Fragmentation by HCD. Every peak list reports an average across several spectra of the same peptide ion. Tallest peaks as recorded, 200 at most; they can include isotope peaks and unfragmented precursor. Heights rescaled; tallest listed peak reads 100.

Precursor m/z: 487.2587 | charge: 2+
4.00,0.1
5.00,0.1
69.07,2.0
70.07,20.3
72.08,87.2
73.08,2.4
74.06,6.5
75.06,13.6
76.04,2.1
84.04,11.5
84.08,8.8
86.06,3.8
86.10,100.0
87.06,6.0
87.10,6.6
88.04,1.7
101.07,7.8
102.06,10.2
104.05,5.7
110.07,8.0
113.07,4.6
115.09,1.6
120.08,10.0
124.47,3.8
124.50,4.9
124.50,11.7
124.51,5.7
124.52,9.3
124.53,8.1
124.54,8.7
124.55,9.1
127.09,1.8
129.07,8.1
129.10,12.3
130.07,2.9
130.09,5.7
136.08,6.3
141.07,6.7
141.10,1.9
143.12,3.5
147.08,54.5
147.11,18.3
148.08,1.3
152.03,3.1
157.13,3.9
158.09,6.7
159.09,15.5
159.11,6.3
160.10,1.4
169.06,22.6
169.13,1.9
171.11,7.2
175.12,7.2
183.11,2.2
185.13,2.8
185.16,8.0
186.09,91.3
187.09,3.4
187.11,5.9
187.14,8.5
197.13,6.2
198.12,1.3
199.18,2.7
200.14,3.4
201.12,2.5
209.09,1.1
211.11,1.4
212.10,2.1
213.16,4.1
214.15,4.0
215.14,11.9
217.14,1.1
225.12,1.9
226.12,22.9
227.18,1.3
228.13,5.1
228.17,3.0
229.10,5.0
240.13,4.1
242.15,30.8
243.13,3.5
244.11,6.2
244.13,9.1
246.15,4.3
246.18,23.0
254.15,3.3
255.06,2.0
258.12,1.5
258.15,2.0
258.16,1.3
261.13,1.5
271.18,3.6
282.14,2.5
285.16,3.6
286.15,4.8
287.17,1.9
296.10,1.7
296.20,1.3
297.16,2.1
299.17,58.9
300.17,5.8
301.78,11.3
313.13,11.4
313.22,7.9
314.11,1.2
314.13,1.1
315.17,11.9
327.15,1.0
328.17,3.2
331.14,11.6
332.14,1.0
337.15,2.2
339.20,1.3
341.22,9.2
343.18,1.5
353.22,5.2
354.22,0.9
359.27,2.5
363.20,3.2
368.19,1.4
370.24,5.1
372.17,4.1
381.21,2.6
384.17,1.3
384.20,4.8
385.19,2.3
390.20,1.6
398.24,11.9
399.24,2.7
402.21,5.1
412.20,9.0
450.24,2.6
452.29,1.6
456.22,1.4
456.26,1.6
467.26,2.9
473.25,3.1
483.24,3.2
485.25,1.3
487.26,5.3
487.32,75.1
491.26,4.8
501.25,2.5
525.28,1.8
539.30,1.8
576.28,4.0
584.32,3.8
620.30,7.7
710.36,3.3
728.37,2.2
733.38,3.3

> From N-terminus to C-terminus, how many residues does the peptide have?
Residues: 10.

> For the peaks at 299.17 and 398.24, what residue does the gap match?
It works out to 99.07, which fits valine (V) (residue mass 99.07).

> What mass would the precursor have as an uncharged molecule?
972.503 Da; that is (m/z − 1.00728) times 2.

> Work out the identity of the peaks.
72.08 = Imm-V; 73.08 = Imm-V 13C; 76.04 = y1; 84.04 = Imm-Q-NH3; 86.10 = Imm-L/I; 87.10 = Imm-L/I 13C; 101.07 = Imm-Q; 129.07 = y2-H2O; 143.12 = internal VA-CO; 147.08 = y2; 148.08 = y2 13C; 158.09 = a2; 159.09 = Imm-W; 159.11 = internal SV-CO; 160.10 = Imm-W 13C; 169.06 = b2-NH3; 171.11 = internal VA; 185.16 = internal LV-CO; 186.09 = b2; 187.09 = b2 13C; 187.11 = internal SV; 213.16 = internal LV; 214.15 = internal QL-CO; 226.12 = internal GSV-H2O; 228.13 = y3-H2O; 240.13 = internal SVA-H2O; 242.15 = internal QL; 244.11 = internal WG; 244.13 = internal GSV; 246.15 = y3; 258.15 = internal SVA; 258.16 = internal VW-CO; 271.18 = a3; 282.14 = b3-NH3; 286.15 = internal VW; 299.17 = b3; 300.17 = b3 13C; 313.13 = internal WGS-H2O; 314.13 = internal WGS-H2O 13C; 315.17 = y4-H2O; 331.14 = internal WGS; 332.14 = internal WGS 13C; 341.22 = internal QLV; 343.18 = internal VWG; 370.24 = a4; 381.21 = b4-NH3; 390.20 = y5; 398.24 = b4; 399.24 = internal LVW; 456.26 = internal LVWG; 487.26 = prec++; 576.28 = y6; 584.32 = b5; 710.36 = b7-H2O; 728.37 = b7

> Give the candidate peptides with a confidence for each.
GQLVWGSVAG
Certainty: 99%

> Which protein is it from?
Uncharacterized protein YahJ (yahJ, P77554), residues 451 to 460.

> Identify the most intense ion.
The signal at m/z 86.10 corresponds to Imm-L/I, namely the immonium ion of leucine or isoleucine.

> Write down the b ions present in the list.
b2, b3, b4, b5 and b7.

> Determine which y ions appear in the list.
y1, y2, y3, y5 and y6.